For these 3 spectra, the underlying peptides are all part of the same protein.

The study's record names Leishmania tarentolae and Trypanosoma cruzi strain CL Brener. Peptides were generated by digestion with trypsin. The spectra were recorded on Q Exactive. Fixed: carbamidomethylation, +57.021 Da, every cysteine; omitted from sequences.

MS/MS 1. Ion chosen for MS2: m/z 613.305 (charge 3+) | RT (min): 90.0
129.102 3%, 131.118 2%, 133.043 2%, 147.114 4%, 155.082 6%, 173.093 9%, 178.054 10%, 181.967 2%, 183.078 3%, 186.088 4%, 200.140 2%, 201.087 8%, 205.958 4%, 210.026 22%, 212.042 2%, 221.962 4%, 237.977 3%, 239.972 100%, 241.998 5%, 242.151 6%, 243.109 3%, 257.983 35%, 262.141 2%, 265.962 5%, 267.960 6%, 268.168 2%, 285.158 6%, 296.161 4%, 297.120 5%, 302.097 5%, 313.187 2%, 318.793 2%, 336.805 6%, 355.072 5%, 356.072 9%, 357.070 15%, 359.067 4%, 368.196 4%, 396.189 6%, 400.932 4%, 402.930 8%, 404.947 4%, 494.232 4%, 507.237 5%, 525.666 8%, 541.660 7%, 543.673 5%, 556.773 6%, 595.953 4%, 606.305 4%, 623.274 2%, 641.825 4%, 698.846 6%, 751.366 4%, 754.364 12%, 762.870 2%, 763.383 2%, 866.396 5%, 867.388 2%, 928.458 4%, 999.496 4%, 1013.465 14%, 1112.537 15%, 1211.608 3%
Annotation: 1112.54: y9; 1013.47: y8; 754.36: y13-NH3^2+; 173.09: a2; 201.09: b2; 556.77: y9^2+; 285.16: internal-NAV; 698.85: y12^2+; 866.40: y7; 507.24: y8^2+; 147.11: y1; 751.37: y6; 606.31: y10^2+; 641.83: y11^2+; 494.23: y4; 296.16: b3-H2O; 1211.61: y10; 183.08: b2-H2O; 129.10: y1-H2O; 262.14: y2; 623.27: y5; 313.19: internal-ALQ; 762.87: y13^2+
Assignment: EALQNAVVFDKETMDK (confidence 0.99)

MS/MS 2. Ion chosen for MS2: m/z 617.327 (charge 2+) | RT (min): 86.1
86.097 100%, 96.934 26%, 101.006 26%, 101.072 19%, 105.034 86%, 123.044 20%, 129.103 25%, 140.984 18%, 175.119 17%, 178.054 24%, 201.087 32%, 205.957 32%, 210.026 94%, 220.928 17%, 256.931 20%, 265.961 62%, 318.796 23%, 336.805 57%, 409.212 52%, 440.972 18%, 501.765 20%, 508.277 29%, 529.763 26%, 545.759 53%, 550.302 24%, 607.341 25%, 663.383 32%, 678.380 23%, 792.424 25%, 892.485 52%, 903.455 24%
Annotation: 86.10: imm. L/I; 409.21: y3; 201.09: b2; 508.28: y4; 607.34: y5; 129.10: y1-H2O; 792.42: y7; 903.46: y8-NH3; 678.38: y6; 101.07: imm. Q
Assignment: EALQNAVVFDK (confidence 0.99)

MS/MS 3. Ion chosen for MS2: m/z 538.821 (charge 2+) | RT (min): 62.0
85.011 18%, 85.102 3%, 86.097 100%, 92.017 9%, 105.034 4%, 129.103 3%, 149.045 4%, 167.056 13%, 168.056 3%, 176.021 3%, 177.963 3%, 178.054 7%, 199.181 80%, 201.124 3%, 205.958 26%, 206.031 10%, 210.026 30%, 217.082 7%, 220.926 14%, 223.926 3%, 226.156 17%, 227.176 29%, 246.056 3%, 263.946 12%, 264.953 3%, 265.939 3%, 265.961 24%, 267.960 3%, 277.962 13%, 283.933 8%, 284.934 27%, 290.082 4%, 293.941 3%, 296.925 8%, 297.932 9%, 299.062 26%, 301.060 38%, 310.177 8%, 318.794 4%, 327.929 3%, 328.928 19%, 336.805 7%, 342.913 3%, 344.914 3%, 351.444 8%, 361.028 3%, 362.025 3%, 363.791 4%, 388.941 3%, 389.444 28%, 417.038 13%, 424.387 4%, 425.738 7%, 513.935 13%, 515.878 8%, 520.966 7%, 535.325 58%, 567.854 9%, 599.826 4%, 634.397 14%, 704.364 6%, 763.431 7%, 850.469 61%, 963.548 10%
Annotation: 86.10: imm. L/I; 199.18: a2; 850.47: y7; 535.33: y4; 227.18: b2; 226.16: internal-PK; 634.40: y5; 963.55: y8; 310.18: y2; 217.08: internal-SE; 763.43: y6; 425.74: y7^2+; 129.10: y1-H2O; 201.12: internal-LS
Assignment: LLSEVPKYK (confidence 0.99)

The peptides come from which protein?
40S ribosomal protein S25 (Tc00.1047053504105.94, Q4DTX6, Trypanosoma cruzi).

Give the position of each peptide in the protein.
EALQNAVVFDK (40-50), EALQNAVVFDKETMDK (40-55), LLSEVPKYK (56-64).

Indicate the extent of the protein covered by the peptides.
A total of 25 of 110 residues (23%).